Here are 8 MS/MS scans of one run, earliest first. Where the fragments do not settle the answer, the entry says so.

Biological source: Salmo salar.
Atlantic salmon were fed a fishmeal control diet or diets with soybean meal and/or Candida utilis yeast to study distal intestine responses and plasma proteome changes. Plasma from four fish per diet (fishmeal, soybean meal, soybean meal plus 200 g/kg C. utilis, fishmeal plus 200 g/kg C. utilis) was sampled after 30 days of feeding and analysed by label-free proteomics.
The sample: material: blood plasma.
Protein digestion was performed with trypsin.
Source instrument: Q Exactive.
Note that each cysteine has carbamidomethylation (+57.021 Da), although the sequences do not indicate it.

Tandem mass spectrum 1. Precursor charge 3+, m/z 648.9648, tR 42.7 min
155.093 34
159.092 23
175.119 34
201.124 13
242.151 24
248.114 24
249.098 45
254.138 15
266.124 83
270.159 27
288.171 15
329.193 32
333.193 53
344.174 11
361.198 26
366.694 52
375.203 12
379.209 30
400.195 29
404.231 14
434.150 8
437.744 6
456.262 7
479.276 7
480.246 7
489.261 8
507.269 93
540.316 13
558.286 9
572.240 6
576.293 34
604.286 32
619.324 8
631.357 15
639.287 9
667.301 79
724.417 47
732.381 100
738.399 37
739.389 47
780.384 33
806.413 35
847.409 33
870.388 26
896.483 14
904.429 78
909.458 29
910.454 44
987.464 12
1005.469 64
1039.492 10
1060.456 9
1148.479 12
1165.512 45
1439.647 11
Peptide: HQLQCLCTGN[+0.9840]GRGEWK
Posterior probability: 99%
Modified residues: deamidation on N10
Molecular formula: C80H125N27O26S2
Monoisotopic mass: 1943.8731 Da
Matched intensity: 60%
Stretches of unproven order: H1-Q2, G11-E14, W15-K16
Fragment ions:
155.093 34 ?
159.092 23 imm W
175.119 34 ?
201.124 13 ?
242.151 24 internal-QL
248.114 24 b2-H2O
249.098 45 b2-NH3
254.138 15 b4++
266.124 83 b2
270.159 27 ?
288.171 15 ?
329.193 32 ?
333.193 53 y2
344.174 11 ?
361.198 26 b3-H2O
366.694 52 y6++
375.203 12 ?
379.209 30 b3
400.195 29 internal-GRGE
404.231 14 ?
434.150 8 ?
437.744 6 ?
456.262 7 ?
479.276 7 a4
480.246 7 ?
489.261 8 b4-H2O
507.269 93 b4
540.316 13 ?
558.286 9 ?
572.240 6 ?
576.293 34 ?
604.286 32 ?
619.324 8 ?
631.357 15 ?
639.287 9 ?
667.301 79 b5
724.417 47 ?
732.381 100 y6
738.399 37 ?
739.389 47 ?
780.384 33 b6
806.413 35 ?
847.409 33 y7
870.388 26 ?
896.483 14 ?
904.429 78 y8
909.458 29 ?
910.454 44 ?
987.464 12 y9-H2O
1005.469 64 y9
1039.492 10 ?
1060.456 9 ?
1148.479 12 y10-NH3
1165.512 45 y10
1439.647 11 ?

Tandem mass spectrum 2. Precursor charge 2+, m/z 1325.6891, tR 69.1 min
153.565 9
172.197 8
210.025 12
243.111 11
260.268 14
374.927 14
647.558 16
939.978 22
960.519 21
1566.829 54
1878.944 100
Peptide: SGALTNQVPNTPASTHISVTGEQLAR at M+1
Posterior probability: 60%
Fragment ions:
153.565 9 ?
172.197 8 ?
210.025 12 ?
243.111 11 internal-NQ
260.268 14 ?
374.927 14 ?
647.558 16 ?
939.978 22 y18++
960.519 21 y9
1566.829 54 y15
1878.944 100 y18

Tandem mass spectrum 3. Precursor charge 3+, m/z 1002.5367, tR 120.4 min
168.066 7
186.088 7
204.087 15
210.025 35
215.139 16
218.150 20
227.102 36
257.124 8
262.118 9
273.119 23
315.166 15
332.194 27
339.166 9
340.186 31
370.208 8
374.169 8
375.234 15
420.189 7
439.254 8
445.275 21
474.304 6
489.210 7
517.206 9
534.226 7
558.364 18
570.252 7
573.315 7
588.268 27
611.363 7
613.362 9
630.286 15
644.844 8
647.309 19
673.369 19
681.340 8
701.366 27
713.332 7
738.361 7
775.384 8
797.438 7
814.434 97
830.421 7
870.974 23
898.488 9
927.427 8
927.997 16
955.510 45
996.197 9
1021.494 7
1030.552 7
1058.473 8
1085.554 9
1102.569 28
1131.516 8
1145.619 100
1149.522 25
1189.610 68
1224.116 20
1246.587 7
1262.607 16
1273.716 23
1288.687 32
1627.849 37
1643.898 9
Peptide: ELGGMKDVDGFLVGGAALKPEFVDIINAK at M+2
Posterior probability: 90%
Modified residues: none
Molecular formula: C136H219N33O41S
Monoisotopic mass: 3002.5787 Da
Matched intensity: 34%
Stretches of unproven order: E1-F11, A16-L18, P20-D24, A28-K29
Fragment ions:
168.066 7 ?
186.088 7 internal-GGA
204.087 15 ?
210.025 35 ?
215.139 16 a2
218.150 20 y2
227.102 36 ?
257.124 8 internal-GGAA
262.118 9 ?
273.119 23 ?
315.166 15 y3-NH3
332.194 27 y3
339.166 9 b4-H2O
340.186 31 ?
370.208 8 ?
374.169 8 internal-PEF
375.234 15 ?
420.189 7 ?
439.254 8 ?
445.275 21 y4
474.304 6 ?
489.210 7 ?
517.206 9 ?
534.226 7 ?
558.364 18 y5
570.252 7 ?
573.315 7 y10++
588.268 27 internal-PEFVD
611.363 7 ?
613.362 9 ?
630.286 15 ?
644.844 8 ?
647.309 19 ?
673.369 19 ?
681.340 8 b13++
701.366 27 ?
713.332 7 b7-H2O
738.361 7 b15++
775.384 8 ?
797.438 7 ?
814.434 97 ?
830.421 7 ?
870.974 23 ?
898.488 9 ?
927.427 8 b9-H2O
927.997 16 ?
955.510 45 ?
996.197 9 prec-NH3+++
1021.494 7 ?
1030.552 7 y9-H2O
1058.473 8 ?
1085.554 9 ?
1102.569 28 ?
1131.516 8 b11-H2O
1145.619 100 y10
1149.522 25 b11
1189.610 68 ?
1224.116 20 ?
1246.587 7 ?
1262.607 16 b12
1273.716 23 y11
1288.687 32 ?
1627.849 37 ?
1643.898 9 ?

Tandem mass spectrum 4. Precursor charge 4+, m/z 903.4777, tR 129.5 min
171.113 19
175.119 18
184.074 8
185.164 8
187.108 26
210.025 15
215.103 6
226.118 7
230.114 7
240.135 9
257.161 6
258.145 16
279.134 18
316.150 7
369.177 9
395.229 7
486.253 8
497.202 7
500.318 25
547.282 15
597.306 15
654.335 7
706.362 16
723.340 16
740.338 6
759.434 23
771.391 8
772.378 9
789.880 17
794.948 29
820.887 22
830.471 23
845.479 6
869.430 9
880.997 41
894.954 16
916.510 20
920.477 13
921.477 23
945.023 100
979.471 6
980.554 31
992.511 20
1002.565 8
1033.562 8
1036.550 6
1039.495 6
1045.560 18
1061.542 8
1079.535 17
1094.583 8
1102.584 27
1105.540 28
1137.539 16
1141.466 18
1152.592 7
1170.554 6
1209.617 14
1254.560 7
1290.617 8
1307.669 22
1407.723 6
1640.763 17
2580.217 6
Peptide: VAVSEVAHQASLDVDEAGATAAAATGVVLMPLSFRR at M+1
Posterior probability: 90%
Modified residues: none
Molecular formula: C156H257N45O51S
Monoisotopic mass: 3608.8621 Da
Matched intensity: 56%
Stretches of unproven order: V1-A2, V3-E5, V6-Q9, D15-E16, A23-R35
Fragment ions:
171.113 19 b2
175.119 18 y1
184.074 8 ?
185.164 8 ?
187.108 26 internal-VS
210.025 15 ?
215.103 6 internal-DV
226.118 7 ?
230.114 7 internal-GAT
240.135 9 internal-AVS-H2O
257.161 6 ?
258.145 16 internal-AVS
279.134 18 ?
316.150 7 internal-VSE
369.177 9 ?
395.229 7 ?
486.253 8 b5
497.202 7 ?
500.318 25 ?
547.282 15 ?
597.306 15 ?
654.335 7 b13++
706.362 16 ?
723.340 16 ?
740.338 6 ?
759.434 23 y14++
771.391 8 ?
772.378 9 ?
789.880 17 ?
794.948 29 y15++
820.887 22 ?
830.471 23 y16++
845.479 6 ?
869.430 9 ?
880.997 41 y17++
894.954 16 ?
916.510 20 y18++
920.477 13 ?
921.477 23 b9
945.023 100 y19++
979.471 6 ?
980.554 31 y20++
992.511 20 b10
1002.565 8 y8-NH3
1033.562 8 ?
1036.550 6 y21-NH3++
1039.495 6 ?
1045.560 18 ?
1061.542 8 b11-H2O
1079.535 17 b11
1094.583 8 ?
1102.584 27 y22++
1105.540 28 ?
1137.539 16 ?
1141.466 18 ?
1152.592 7 ?
1170.554 6 ?
1209.617 14 y24++
1254.560 7 ?
1290.617 8 b13-NH3
1307.669 22 b13
1407.723 6 ?
1640.763 17 ?
2580.217 6 ?

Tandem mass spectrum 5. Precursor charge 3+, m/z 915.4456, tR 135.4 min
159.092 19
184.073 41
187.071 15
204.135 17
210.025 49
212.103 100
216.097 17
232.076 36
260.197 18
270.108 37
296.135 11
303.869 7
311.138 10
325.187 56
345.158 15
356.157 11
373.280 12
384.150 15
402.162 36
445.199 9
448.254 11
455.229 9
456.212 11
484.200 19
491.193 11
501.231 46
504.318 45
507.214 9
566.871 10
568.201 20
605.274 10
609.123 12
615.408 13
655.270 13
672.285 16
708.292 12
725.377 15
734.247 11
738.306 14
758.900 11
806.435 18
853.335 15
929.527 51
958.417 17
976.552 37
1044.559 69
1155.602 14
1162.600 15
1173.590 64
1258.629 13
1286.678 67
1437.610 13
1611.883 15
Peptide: DATNVGDEGGFAPNILEN[+0.9840]NEALELLK
Posterior probability: 85%
Modified residues: deamidation on N18
Molecular formula: C118H186N30O45
Monoisotopic mass: 2743.3188 Da
Matched intensity: 42%
Stretches of unproven order: D1-A2, T3-N4, G6-I15, N19-A21, L22-E23, L25-K26
Fragment ions:
159.092 19 ?
184.073 41 ?
187.071 15 b2
204.135 17 ?
210.025 49 ?
212.103 100 ?
216.097 17 ?
232.076 36 ?
260.197 18 y2
270.108 37 b3-H2O
296.135 11 ?
303.869 7 ?
311.138 10 ?
325.187 56 internal-PNI
345.158 15 ?
356.157 11 ?
373.280 12 y3
384.150 15 b4-H2O
402.162 36 b4
445.199 9 ?
448.254 11 ?
455.229 9 ?
456.212 11 ?
484.200 19 b5-NH3
491.193 11 ?
501.231 46 b5
504.318 45 ?
507.214 9 ?
566.871 10 ?
568.201 20 ?
605.274 10 ?
609.123 12 ?
615.408 13 y5
655.270 13 b7-H2O
672.285 16 ?
708.292 12 ?
725.377 15 ?
734.247 11 ?
738.306 14 ?
758.900 11 ?
806.435 18 ?
853.335 15 ?
929.527 51 y8
958.417 17 ?
976.552 37 ?
1044.559 69 y9
1155.602 14 ?
1162.600 15 ?
1173.590 64 y10
1258.629 13 ?
1286.678 67 y11
1437.610 13 ?
1611.883 15 ?

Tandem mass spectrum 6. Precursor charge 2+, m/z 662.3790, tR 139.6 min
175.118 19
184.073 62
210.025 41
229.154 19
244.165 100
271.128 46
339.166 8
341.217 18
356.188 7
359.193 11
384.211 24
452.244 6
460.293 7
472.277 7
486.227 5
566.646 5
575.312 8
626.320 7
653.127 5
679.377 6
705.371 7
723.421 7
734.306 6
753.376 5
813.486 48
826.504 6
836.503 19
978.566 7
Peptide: [+27.9949]-ELLQNLILDPK
Posterior probability: 90%
Modified residues: formylation on the N-terminus
Molecular formula: C60H102N14O19
Monoisotopic mass: 1322.7446 Da
Matched intensity: 41%
Stretches of unproven order: E1-L2, Q4-N5, P10-K11
Fragment ions:
175.118 19 ?
184.073 62 ?
210.025 41 ?
229.154 19 ?
244.165 100 y2
271.128 46 b2
339.166 8 ?
341.217 18 y6-NH3++
356.188 7 ?
359.193 11 y3
384.211 24 b3
452.244 6 ?
460.293 7 ?
472.277 7 y4
486.227 5 ?
566.646 5 ?
575.312 8 ?
626.320 7 b5
653.127 5 ?
679.377 6 ?
705.371 7 ?
723.421 7 ?
734.306 6 ?
753.376 5 ?
813.486 48 ?
826.504 6 ?
836.503 19 ?
978.566 7 ?

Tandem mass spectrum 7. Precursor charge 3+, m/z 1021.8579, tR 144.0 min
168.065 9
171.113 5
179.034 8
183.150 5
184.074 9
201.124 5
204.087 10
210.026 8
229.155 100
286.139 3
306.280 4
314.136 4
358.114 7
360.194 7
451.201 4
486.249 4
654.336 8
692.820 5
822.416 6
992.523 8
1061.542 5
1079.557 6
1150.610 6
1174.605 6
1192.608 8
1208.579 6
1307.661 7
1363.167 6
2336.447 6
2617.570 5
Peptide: VAVSEVAHQASLDVDEAGATAAAATGVVLMPL
Posterior probability: 60%
Fragment ions:
168.065 9 ?
171.113 5 b2
179.034 8 ?
183.150 5 ?
184.074 9 ?
201.124 5 internal-SL
204.087 10 ?
210.026 8 ?
229.155 100 y2
286.139 3 ?
306.280 4 ?
314.136 4 ?
358.114 7 ?
360.194 7 y3
451.201 4 ?
486.249 4 b5
654.336 8 b13++
692.820 5 ?
822.416 6 ?
992.523 8 b10
1061.542 5 b11-H2O
1079.557 6 b11
1150.610 6 ?
1174.605 6 b12-H2O
1192.608 8 ?
1208.579 6 ?
1307.661 7 b13
1363.167 6 ?
2336.447 6 ?
2617.570 5 ?

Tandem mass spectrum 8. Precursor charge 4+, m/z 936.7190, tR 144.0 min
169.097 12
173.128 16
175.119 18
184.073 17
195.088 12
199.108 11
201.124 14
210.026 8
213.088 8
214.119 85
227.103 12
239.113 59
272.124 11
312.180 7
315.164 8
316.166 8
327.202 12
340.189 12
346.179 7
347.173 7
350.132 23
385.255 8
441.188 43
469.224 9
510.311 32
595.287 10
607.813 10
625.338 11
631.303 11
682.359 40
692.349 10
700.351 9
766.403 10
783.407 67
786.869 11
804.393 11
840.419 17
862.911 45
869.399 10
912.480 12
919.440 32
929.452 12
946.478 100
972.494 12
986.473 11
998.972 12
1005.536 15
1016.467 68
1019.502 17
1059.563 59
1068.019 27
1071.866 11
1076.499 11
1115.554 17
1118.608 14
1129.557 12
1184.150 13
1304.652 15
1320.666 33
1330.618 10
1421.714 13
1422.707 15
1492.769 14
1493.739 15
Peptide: VNLSFDFPFYGHFLHDLTVATGGFIYTGDVVHR at M+2
Posterior probability: 90%
Modified residues: none
Molecular formula: C178H249N43O47
Monoisotopic mass: 3740.8416 Da
Matched intensity: 44%
Stretches of unproven order: V1-N2, S4-V19, G22-F24
Fragment ions:
169.097 12 ?
173.128 16 ?
175.119 18 y1
184.073 17 ?
195.088 12 ?
199.108 11 ?
201.124 14 ?
210.026 8 ?
213.088 8 ?
214.119 85 b2
227.103 12 ?
239.113 59 ?
272.124 11 internal-GDV
312.180 7 y2
315.164 8 internal-NLS
316.166 8 y8+++
327.202 12 b3
340.189 12 ?
346.179 7 ?
347.173 7 ?
350.132 23 internal-SFD
385.255 8 ?
441.188 43 ?
469.224 9 ?
510.311 32 y4
595.287 10 ?
607.813 10 ?
625.338 11 y5
631.303 11 ?
682.359 40 y6
692.349 10 ?
700.351 9 ?
766.403 10 ?
783.407 67 y7
786.869 11 ?
804.393 11 ?
840.419 17 ?
862.911 45 ?
869.399 10 ?
912.480 12 ?
919.440 32 ?
929.452 12 y8-NH3
946.478 100 y8
972.494 12 ?
986.473 11 ?
998.972 12 ?
1005.536 15 ?
1016.467 68 ?
1019.502 17 ?
1059.563 59 y9
1068.019 27 ?
1071.866 11 ?
1076.499 11 ?
1115.554 17 ?
1118.608 14 ?
1129.557 12 ?
1184.150 13 ?
1304.652 15 ?
1320.666 33 y12
1330.618 10 ?
1421.714 13 y13
1422.707 15 y13 isotope
1492.769 14 y14
1493.739 15 ?